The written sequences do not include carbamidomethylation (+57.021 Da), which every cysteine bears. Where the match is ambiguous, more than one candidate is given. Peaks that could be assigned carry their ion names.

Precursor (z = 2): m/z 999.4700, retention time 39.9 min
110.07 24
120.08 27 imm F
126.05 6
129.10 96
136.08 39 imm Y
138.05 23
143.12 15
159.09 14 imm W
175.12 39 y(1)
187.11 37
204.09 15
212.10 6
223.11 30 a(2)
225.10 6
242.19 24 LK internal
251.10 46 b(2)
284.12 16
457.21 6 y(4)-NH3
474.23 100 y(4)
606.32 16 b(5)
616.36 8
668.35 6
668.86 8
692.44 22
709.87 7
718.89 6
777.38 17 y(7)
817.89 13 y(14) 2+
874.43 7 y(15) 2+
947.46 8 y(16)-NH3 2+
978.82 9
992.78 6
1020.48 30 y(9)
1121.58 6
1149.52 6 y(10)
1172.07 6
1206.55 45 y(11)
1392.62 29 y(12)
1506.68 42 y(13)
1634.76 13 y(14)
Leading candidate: SYLKNWGEGWGFVPSDR [90%]
Modifications: none
Molecular formula: C93H128N24O26
Error: -8.9 ppm
Cleavages seen: 10 of 16
From protein: Pancreatic alpha-amylase (AMY2A, P04746)
Position in protein: 290-306
Species: Homo sapiens
Neutral mass: 1996.925 Da
Order taken from the database: S1-Y2, G9-W10, G11-V13, P14-D16

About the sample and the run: Organism: Homo sapiens. Sample details: material: urine; clinical group: healthy; extract: protein fraction (ultrafiltration retentate, digested); fraction: fraction 7-9; method: LC-MS/MS, Q Exactive. The method of fragmentation was HCD.